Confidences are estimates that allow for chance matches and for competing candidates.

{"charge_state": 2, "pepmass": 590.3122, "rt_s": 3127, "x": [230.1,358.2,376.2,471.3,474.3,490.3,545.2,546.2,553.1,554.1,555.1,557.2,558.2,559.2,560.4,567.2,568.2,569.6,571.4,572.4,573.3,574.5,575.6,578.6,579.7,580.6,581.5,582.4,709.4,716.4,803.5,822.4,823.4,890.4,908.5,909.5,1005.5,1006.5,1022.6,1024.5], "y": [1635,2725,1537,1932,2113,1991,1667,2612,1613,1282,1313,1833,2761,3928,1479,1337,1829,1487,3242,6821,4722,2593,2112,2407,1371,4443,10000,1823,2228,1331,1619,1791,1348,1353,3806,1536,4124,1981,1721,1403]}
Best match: [TMT6plex]-QISASSSN[Deamidated]R
Confidence: 0.98
Calculated monoisotopic mass: 1178.6094 Da; Share of listed intensity explained: 29%; Backbone bonds with an ion: 6 of 8; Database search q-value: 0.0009; Protein match: 3-isopropylmalate dehydratase large subunit (leuC, Q31LZ1); Observed mass: 1178.610 Da
Interpreted peaks:
parent-18^2+ 581.5
b8 1005.5
b1 358.2
y7 709.4
b8 13C 1006.5
b2 471.3
y8 822.4
b6 803.5
b7 890.4
b5 716.4

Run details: Sample organism: Synechococcus elongatus PCC 7942 = FACHB-805. Conditions of this sample: strain: PCC 7942; time: dawn; extract: insoluble pellet fraction. Digestion of the proteins employed trypsin. Acquisition details: instrument Orbitrap Fusion Lumos, fragmentation CID. MS2 resolution: low (0.5 m/z tolerance).